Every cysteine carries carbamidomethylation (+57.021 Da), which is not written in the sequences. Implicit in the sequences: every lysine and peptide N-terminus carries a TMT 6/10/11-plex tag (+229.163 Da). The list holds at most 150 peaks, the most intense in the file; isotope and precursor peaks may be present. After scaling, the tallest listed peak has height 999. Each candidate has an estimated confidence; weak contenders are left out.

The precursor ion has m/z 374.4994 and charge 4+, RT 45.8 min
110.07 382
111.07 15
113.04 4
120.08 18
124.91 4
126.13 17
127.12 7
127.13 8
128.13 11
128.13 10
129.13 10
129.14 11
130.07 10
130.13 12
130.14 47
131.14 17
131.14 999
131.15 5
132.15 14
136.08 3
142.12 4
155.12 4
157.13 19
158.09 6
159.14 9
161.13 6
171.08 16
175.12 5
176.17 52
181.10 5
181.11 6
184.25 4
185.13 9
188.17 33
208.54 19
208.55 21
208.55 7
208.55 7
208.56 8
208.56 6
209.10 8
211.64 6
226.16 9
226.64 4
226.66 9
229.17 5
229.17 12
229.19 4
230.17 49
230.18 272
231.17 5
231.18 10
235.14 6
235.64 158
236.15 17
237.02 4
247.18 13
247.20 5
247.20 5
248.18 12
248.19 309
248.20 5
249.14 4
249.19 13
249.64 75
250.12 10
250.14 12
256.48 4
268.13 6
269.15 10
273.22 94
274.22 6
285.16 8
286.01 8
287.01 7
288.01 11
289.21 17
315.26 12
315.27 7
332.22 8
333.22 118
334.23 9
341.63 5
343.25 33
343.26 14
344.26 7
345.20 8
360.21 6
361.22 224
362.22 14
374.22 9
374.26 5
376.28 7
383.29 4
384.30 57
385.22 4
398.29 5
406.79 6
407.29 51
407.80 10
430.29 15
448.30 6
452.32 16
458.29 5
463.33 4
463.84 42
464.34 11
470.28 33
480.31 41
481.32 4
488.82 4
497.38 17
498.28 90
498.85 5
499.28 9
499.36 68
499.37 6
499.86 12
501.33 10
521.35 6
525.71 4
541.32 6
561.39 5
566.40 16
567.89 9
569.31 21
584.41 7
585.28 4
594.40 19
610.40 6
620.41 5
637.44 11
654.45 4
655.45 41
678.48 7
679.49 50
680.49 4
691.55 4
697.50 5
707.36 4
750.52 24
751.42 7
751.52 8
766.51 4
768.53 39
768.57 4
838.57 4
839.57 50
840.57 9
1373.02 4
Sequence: IKIIAPPER (prob. 70%)
Peaks accounted for: 126.13 = reporter, 127.12 = reporter, 127.13 = reporter, 128.13 = reporter, 128.13 = reporter, 129.13 = reporter, 129.14 = reporter, 130.13 = reporter, 130.14 = reporter, 131.14 = reporter, 131.14 = reporter, 132.15 = reporter isotope, 158.09 = y1-NH3, 175.12 = y1, 230.17 = tag ion, 231.17 = tag ion isotope, 249.64 = y4^2, 250.14 = y4^2 isotope, 285.16 = y5^2, 315.26 = a1, 343.25 = b1, 344.26 = b1 isotope, 398.29 = b3-H2O^2, 407.29 = b3^2, 407.80 = b3^2 isotope, 463.84 = b4^2, 464.34 = b4^2 isotope, 498.28 = y4, 499.28 = y4 isotope, 499.36 = b5^2, 499.86 = b5^2 isotope, 569.31 = y5

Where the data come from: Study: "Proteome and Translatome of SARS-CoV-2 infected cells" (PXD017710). The sample derives from Homo sapiens. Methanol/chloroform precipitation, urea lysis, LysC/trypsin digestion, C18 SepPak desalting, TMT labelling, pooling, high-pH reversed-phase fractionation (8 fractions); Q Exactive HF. Recorded for this sample: run type: fraction series; material: cells; fraction: 8. Protein digestion was performed with trypsin. Run on Q Exactive HF, fragmented with HCD.